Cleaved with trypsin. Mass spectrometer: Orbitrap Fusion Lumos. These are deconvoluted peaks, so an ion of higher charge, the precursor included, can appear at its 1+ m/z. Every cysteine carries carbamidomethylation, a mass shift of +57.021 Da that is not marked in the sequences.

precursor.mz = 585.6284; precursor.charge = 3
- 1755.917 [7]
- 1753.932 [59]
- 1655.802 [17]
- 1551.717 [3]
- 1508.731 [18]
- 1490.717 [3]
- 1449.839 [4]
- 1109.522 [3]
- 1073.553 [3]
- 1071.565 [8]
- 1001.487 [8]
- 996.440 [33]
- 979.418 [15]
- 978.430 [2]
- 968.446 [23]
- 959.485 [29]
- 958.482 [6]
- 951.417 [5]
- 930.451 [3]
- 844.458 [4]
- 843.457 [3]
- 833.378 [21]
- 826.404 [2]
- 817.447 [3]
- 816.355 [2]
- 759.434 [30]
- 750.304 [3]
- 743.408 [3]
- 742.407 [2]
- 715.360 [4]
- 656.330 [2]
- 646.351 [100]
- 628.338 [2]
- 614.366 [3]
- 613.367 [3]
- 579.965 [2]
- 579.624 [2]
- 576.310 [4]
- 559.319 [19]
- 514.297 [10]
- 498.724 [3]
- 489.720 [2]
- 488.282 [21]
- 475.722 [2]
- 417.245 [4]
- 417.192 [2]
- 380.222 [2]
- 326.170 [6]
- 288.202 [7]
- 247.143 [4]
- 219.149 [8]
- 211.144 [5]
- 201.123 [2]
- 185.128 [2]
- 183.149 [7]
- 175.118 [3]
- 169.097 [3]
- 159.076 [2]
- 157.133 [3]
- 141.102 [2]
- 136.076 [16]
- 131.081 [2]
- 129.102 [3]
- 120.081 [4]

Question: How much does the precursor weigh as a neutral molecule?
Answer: 1753.863 Da; that is (m/z − 1.00728) times 3.

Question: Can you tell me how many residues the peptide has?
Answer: 16 residues long.

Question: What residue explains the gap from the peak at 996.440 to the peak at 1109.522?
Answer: Observed difference: 113.082. Matching residue: leucine or isoleucine (L/I). Residue mass: 113.084.

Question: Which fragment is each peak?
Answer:
175.118  y1 +R
288.202  y2 +L
417.245  y3 +E
488.282  y4 +A
559.319  y5 +A
646.351  y6 +S
759.434  y7 +I
380.222  y7^2+
1508.731  y14
1655.802  y15 +F
247.143  b2 +VF
833.378  b8
417.192  b8^2+
996.440  b9 +Y
498.724  b9^2+
1109.522  b10 +I
628.338  y6-H2O
742.407  y7-NH3
1490.717  y14-H2O
816.355  b8-NH3
978.430  b9-H2O
979.418  b9-NH3
489.720  b9-H2O^2+
219.149  a2
968.446  a9
579.624  p-H2O^3+
131.081  internal SA-CO
159.076  internal SA
201.123  internal IS
120.081  imm(F)
136.076  imm(Y)

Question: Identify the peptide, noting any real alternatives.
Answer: {"VFDKDGNGYISAAELR": "secure"}

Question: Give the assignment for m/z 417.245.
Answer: m/z 417.245 represents y3, namely the last 3 residues (ELR), charge 1+.

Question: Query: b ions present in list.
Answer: b2, b8, b9 and b10.